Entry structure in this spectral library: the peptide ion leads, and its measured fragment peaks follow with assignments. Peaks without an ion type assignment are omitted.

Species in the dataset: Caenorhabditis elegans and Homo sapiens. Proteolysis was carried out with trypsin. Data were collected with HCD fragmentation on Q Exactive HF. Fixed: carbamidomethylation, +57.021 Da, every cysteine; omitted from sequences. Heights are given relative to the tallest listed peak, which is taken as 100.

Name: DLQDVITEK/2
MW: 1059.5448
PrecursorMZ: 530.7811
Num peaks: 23
74.061 14 imm T
84.045 17 imm E-H2O
84.081 16 imm K-NH3
86.097 100 imm L/I
88.040 10 a1+
101.071 25 imm Q
102.055 10 imm E
129.102 24 y1-H2O+
130.087 14 y1-NH3+
147.113 31 y1+
201.124 82 a2+
211.109 10 b2-H2O+
229.118 11 b2+
258.145 6 y2-H2O+
276.157 6 y2+
343.162 7 int. QDV
377.202 19 y3+
407.719 7 y7-H2O++
490.287 9 y4+
589.355 4 y5+
704.384 10 y6+
815.415 6 y7-NH3+
832.450 7 y7+
Match confidence: 0.99